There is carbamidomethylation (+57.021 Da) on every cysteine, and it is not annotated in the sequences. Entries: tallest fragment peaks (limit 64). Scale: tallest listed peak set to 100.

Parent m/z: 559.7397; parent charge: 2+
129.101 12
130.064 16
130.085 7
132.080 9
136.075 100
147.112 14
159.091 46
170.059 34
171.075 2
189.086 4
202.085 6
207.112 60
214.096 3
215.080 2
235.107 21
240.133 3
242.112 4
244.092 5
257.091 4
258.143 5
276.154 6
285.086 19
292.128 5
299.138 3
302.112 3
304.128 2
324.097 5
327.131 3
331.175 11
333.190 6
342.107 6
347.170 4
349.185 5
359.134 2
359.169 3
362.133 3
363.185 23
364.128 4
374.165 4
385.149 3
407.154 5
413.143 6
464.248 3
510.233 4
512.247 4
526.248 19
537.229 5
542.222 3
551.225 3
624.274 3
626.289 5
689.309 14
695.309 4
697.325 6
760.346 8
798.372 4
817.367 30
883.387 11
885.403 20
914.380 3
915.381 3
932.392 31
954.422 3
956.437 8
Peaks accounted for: Imm-Y 136.075, int(AY-CO) 207.112, Imm-W 159.091, y8 932.392, y7 817.367, y3 363.185, int(AY) 235.107, y4 526.248, y1 147.112, y5 689.309, y1-H2O 129.101, y6 760.346, y1-NH3 130.085, y2 276.154, y2-H2O 258.143, int(DGA) 244.092, int(GAY) 292.128, int(DGAY) 407.154, prec-NH3++ 551.225, b2 302.112, int(YY) 327.131, y8-H2O M+1 915.381, y8-H2O 914.380, int(YY-CO) 299.138, b3 359.134
Best match: WDGAYYSEK [high, 99%]
Calculated mass: 1117.4716 Da
Explained intensity: 63%
Backbone bonds with an ion: 8 of 8
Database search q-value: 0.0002
Source protein: Peptidase family M3 Oligopeptidase A (Fjoh_0429, A5FMU9)
Residues: 331-339
Species: Flavobacterium johnsoniae
Precursor neutral mass: 1117.465 Da

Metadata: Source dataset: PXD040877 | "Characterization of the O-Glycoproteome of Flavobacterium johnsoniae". Sample from Flavobacterium johnsoniae UW101. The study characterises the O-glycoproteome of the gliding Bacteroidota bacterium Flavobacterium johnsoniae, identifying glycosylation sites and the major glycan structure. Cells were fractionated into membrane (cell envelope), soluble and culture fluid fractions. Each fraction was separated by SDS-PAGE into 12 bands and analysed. Recorded for this sample: strain: UW101; material: soluble fraction; extract: SDS-PAGE gel bands, trypsin digest. Protein cleavage by trypsin. Spectra from Orbitrap Fusion Lumos.